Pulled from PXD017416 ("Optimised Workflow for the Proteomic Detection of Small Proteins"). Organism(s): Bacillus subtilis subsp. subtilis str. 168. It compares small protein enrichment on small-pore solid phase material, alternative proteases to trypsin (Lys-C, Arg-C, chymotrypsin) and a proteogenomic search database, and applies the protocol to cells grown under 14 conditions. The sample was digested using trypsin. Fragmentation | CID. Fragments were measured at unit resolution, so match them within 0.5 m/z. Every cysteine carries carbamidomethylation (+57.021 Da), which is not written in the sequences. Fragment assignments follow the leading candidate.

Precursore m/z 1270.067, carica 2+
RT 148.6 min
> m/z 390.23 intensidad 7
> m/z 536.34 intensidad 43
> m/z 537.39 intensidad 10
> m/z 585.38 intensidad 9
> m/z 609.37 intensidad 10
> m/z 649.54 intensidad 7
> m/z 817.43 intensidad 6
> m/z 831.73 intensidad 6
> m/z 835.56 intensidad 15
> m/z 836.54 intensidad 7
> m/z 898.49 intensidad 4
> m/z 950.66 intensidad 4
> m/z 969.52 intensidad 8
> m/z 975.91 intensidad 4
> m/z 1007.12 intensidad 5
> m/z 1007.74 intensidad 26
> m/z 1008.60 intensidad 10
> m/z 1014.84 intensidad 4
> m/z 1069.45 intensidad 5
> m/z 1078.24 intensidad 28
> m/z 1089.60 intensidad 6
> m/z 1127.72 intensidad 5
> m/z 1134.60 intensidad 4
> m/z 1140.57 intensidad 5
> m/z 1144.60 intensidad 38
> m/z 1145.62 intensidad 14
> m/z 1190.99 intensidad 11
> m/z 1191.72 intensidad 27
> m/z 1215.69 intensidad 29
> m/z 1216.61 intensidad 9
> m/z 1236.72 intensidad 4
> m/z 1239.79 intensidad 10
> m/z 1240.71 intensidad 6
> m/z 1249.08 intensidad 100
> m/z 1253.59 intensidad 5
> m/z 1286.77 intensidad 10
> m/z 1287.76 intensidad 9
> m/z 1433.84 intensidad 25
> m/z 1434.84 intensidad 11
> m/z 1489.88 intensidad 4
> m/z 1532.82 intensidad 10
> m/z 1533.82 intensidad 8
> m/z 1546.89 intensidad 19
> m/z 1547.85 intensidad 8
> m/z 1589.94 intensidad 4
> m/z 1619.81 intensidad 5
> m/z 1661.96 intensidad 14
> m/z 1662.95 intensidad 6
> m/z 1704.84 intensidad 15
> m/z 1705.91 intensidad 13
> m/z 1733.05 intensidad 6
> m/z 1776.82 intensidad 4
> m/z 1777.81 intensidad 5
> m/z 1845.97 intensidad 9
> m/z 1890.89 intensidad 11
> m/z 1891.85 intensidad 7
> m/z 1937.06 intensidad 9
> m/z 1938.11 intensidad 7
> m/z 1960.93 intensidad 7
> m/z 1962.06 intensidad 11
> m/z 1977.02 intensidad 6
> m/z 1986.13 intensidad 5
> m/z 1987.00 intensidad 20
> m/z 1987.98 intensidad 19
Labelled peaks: y4 = 536.34 | y5 +L = 649.54 | y6 +W = 835.56 | y7 +D = 950.66 | y8 +G = 1007.74 | y9 +H = 1144.60 | y10 +A = 1215.69 | y11 +A = 1286.77 | y12 +F = 1433.84 | y13 +L = 1546.89 | y14 +D = 1661.96 | y14 2+ = 831.73 | y15 +D = 1776.82 | y16 +C = 1937.06 | y18 2+ +SM = 1078.24 | y19 2+ +I = 1134.60 | b10 = 1253.59 | b13 +AAH = 1532.82 | b14 +G = 1589.94 | b15 +D = 1704.84 | b16 +W = 1890.89 | y9-NH3 = 1127.72 | b5-H2O = 585.38 | b9-NH3 = 1089.60 | b17-NH3 = 1987.00 | y4 M+1 = 537.39 | y6 M+1 = 836.54 | y8 M+1 = 1008.60 | y9 M+1 = 1145.62 | y10 M+1 = 1216.61 | y11 M+1 = 1287.76 | y12 M+1 = 1434.84 | b13 M+1 = 1533.82 | y13 M+1 = 1547.85 | y14 M+1 = 1662.95 | b15 M+1 = 1705.91 | y15 M+1 = 1777.81 | b16 M+1 = 1891.85 | y16 M+1 = 1938.11 | b17-NH3 M+1 = 1987.98
Ranked matches:
  (carb)-DIISMCDDLFAAHGDWLPEYK, 0.80
Observed mass: 2538.119 Da